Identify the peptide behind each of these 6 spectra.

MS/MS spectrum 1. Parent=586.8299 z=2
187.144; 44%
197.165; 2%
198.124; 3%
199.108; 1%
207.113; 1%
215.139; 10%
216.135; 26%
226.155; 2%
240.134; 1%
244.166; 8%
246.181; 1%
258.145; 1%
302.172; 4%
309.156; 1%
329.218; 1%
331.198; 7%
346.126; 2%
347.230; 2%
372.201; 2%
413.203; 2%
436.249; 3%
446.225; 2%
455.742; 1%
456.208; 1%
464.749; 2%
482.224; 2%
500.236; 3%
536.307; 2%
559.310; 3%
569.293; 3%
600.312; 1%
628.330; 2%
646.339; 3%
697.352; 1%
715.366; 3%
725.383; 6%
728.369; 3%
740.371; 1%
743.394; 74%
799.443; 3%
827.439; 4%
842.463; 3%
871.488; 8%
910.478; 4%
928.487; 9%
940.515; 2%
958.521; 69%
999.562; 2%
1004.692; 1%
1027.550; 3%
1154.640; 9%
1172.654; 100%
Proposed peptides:
* TISKPTVDSPK [99%]
Modifications: none
Precursor mass error: +0.3 ppm
Protein match: Nucleoporin NUP159 (NUP159, P40477)
Residues: 649-659
Precursor neutral mass: 1171.645 Da
Residues whose order the peaks leave open: T6-V7, P10-K11
Matched peaks: [(187.144, "a2"), (198.124, "int(SK-H2O)"), (199.108, "int(PT)"), (215.139, "b2"), (216.135, "int(SK)"), (226.155, "y2-H2O"), (244.166, "y2"), (302.172, "b3"), (329.218, "int(ISK)"), (331.198, "y3"), (372.201, "y7 2+"), (413.203, "int(PTVD)"), (436.249, "y8 2+"), (446.225, "y4"), (500.236, "int(PTVDS)"), (536.307, "y10 2+"), (628.330, "y6-H2O"), (646.339, "y6"), (725.383, "y7-H2O"), (743.394, "y7"), (842.463, "b8"), (871.488, "y8"), (940.515, "y9-H2O"), (958.521, "y9"), (1172.654, "prec")]

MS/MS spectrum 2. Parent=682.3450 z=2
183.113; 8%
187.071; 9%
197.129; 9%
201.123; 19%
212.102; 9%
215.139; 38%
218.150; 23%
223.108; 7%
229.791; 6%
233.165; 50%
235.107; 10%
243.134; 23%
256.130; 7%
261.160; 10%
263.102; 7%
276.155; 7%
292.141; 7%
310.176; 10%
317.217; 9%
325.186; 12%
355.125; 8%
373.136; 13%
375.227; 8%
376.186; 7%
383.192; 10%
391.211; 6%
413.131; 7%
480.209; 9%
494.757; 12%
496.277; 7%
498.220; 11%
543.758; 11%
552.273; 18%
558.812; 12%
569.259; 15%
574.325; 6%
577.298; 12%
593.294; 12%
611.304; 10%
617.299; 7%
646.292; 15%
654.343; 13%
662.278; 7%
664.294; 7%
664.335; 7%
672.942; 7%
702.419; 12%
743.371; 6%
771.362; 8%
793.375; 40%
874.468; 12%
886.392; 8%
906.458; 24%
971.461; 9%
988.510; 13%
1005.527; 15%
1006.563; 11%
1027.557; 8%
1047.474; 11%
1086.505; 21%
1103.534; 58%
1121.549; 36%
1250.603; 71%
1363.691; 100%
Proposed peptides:
* IFDNGDKEQVAK [99%]
Modifications: none
Precursor mass error: -1.8 ppm
Protein match: Glutamate--tRNA ligase, cytoplasmic (GUS1, P46655)
Residues: 66-77
Precursor neutral mass: 1362.675 Da
Residues whose order the peaks leave open: G5-D6, E8-Q9, A11-K12
Matched peaks: [(201.123, "y2-NH3"), (218.150, "y2"), (233.165, "a2"), (261.160, "b2"), (317.217, "y3"), (376.186, "b3"), (494.757, "y9 2+"), (543.758, "y10-NH3 2+"), (552.273, "y10 2+"), (574.325, "y5"), (662.278, "b6"), (702.419, "y6"), (874.468, "y8"), (988.510, "y9"), (1047.474, "b9"), (1086.505, "y10-NH3"), (1103.534, "y10"), (1250.603, "y11"), (1363.691, "prec")]

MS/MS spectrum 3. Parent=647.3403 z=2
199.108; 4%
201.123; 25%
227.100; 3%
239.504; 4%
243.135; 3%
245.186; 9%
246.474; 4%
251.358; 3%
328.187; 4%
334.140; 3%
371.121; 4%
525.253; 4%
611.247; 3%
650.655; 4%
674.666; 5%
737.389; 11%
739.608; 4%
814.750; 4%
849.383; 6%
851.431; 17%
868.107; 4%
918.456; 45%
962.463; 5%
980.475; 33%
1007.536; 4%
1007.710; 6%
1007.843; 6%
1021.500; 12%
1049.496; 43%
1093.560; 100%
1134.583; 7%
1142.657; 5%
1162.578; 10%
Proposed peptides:
* TVIENPLEMLL + a sodium ion in place of a proton (+21.982 Da) (site open) [90%]
Protein match: Dihydrolipoyllysine-residue acetyltransferase component of pyruvate dehydrogenase complex, mitochondrial (LAT1, P12695)
Residues: 472-482
Precursor neutral mass: 1292.666 Da
Matched peaks: [(201.123, "b2"), (243.135, "int(IE)"), (245.186, "y2"), (737.389, "y6"), (851.431, "y7"), (918.456, "b8"), (962.463, "y8-H2O"), (980.475, "y8"), (1021.500, "a9"), (1049.496, "b9"), (1093.560, "y9"), (1134.583, "a10"), (1162.578, "b10")]

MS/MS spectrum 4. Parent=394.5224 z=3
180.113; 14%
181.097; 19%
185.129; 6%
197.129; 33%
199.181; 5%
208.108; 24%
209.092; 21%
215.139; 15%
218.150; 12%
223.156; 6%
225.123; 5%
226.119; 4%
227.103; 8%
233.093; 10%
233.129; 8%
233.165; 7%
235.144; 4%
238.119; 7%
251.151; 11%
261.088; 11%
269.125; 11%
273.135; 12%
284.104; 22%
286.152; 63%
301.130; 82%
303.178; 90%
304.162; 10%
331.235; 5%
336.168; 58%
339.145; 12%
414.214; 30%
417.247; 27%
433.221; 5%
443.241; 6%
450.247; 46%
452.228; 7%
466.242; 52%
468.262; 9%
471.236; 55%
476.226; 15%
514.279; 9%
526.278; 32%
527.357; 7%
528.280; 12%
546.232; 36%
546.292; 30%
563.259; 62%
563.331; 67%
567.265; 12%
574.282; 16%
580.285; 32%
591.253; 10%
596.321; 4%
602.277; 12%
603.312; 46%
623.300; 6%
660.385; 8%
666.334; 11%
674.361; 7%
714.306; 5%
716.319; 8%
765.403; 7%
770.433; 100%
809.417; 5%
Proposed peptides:
* YHLGMNYQR [99%]
Modifications: none
Precursor mass error: +0.5 ppm
Protein match: 2-oxoglutarate dehydrogenase, mitochondrial (KGD1, P20967)
Residues: 344-352
Precursor neutral mass: 1180.545 Da
Residues whose order the peaks leave open: Y1-H2, Q8-R9
Matched peaks: [(273.135, "a2"), (286.152, "y2-NH3"), (301.130, "b2"), (303.178, "y2"), (414.214, "b3"), (443.241, "a4"), (466.242, "y3"), (471.236, "b4"), (563.259, "y4-NH3"), (574.282, "a5"), (580.285, "y4"), (602.277, "b5"), (716.319, "b6")]

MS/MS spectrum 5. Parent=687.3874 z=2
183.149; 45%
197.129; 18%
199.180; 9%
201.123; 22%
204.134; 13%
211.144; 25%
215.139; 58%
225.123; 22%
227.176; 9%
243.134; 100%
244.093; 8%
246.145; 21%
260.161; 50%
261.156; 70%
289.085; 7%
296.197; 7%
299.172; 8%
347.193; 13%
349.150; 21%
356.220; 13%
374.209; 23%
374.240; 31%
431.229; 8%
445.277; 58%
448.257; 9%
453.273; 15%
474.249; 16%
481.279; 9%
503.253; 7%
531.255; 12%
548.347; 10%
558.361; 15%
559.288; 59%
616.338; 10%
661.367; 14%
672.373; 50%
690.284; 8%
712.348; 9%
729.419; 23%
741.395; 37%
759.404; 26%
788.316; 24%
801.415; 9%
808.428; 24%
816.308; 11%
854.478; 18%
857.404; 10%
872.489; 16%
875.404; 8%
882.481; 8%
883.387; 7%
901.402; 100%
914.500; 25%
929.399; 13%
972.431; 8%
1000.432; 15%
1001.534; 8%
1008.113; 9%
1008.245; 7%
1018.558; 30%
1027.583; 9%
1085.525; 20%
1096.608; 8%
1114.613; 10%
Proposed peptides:
* ELLPIYGQISLQ [99%]
Modifications: none
Precursor mass error: +0.0 ppm
Protein match: Acetyl-CoA carboxylase (ACC1, Q00955)
Residues: 2081-2092
Precursor neutral mass: 1372.760 Da
Residues whose order the peaks leave open: E1-L2, G7-Q8, L11-Q12
Matched peaks: [(215.139, "a2"), (225.123, "b2-H2O"), (243.134, "b2"), (260.161, "y2"), (299.172, "int(GQI)"), (347.193, "y3"), (349.150, "int(YGQ)"), (356.220, "b3"), (374.209, "int(PIY)"), (431.229, "int(PIYG)"), (453.273, "b4"), (548.347, "b5-H2O"), (559.288, "int(PIYGQ)"), (672.373, "int(PIYGQI)"), (729.419, "b6"), (808.428, "y7"), (914.500, "b8"), (1001.534, "y9-NH3"), (1018.558, "y9"), (1027.583, "b9"), (1096.608, "b10-H2O"), (1114.613, "b10")]

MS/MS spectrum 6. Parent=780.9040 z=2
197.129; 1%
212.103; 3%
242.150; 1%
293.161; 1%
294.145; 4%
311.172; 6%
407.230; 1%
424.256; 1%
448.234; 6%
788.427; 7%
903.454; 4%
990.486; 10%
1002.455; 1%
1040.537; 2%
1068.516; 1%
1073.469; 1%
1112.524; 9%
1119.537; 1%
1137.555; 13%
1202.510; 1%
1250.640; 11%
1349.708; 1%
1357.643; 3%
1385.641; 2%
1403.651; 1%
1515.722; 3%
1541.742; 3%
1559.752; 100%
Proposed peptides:
* NPVLFSN[Deamidated]AVENLSR [90%]
Modifications: deamidation on N7
Precursor mass error: -0.6 ppm
Protein match: Urea amidolyase (DUR1,2, P32528)
Residues: 279-292
Precursor neutral mass: 1559.793 Da
Residues whose order the peaks leave open: N1-P2, A8-R14
Matched peaks: [(212.103, "b2"), (293.161, "b3-H2O"), (294.145, "b3-NH3"), (311.172, "b3"), (407.230, "b4-NH3"), (424.256, "b4"), (788.427, "y7"), (903.454, "y8"), (990.486, "y9"), (1119.537, "y10-H2O"), (1137.555, "y10"), (1250.640, "y11"), (1349.708, "y12")]

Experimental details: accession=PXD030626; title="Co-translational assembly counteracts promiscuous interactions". Species: Saccharomyces cerevisiae. The study asks whether structural motifs in yeast nucleoporins drive co-translational assembly of nuclear pore subcomplexes. Quantitative mass spectrometry of StrepII-tagged Nsp1 pull-downs compared complex composition between Nup57 wild-type and Nup57 mutant strains (alpha-beta domain deletion and CCS1 chimeras with Nup82). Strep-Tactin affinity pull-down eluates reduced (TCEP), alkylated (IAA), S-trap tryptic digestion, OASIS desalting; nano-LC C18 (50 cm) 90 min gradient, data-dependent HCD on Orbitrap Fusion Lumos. The protease here was trypsin. Which instrument? Orbitrap Fusion Lumos. These are deconvoluted peaks, so an ion of higher charge, the precursor included, can appear at its 1+ m/z.